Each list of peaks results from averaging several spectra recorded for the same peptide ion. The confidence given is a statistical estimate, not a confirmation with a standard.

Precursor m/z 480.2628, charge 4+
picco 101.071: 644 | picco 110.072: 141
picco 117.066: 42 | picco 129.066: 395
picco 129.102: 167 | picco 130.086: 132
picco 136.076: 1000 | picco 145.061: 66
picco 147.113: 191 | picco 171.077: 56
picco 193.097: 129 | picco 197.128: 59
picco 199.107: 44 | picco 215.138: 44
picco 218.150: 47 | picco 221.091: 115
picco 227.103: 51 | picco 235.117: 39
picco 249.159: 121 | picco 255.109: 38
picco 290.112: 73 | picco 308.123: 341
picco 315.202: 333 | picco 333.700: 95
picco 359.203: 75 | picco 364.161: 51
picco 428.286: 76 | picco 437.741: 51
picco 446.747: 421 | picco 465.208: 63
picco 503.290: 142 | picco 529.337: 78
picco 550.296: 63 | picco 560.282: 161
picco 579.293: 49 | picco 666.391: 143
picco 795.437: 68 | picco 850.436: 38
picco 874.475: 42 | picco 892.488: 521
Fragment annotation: y1 = 147.113; y2 = 218.150; y3 = 315.202; y4 = 428.286; y5 = 529.337; y6 = 666.391; y6++ = 333.700; y7 = 795.437; y8 = 892.488; y8++ = 446.747; y9++ = 503.290; y1-H2O = 129.102; y1-NH3 = 130.086; y8-H2O = 874.475; y8-H2O++ = 437.741; internal GA-CO = 101.071; internal SG-CO = 117.066; internal GA = 129.066; internal SG = 145.061; internal GY-CO = 193.097; internal TL-H2O = 197.128; internal PE-CO = 199.107; internal TL = 215.138; internal GY = 221.091; internal PE = 227.103; internal SGY-H2O = 290.112; internal SGY = 308.123; internal PEH = 364.161; internal PEHT = 465.208; imm H = 110.072; imm Y = 136.076
Sequences that fit:
  IAHRGASGYLPEHTLPAK, almost certain, 99%
Modifications: none
Theoretical neutral mass: 1917.0221 Da
Matched intensity: 90%
Order not shown by the fragments: I1-Y9

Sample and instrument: The sample originates from Escherichia coli. Fragmentation technique: HCD.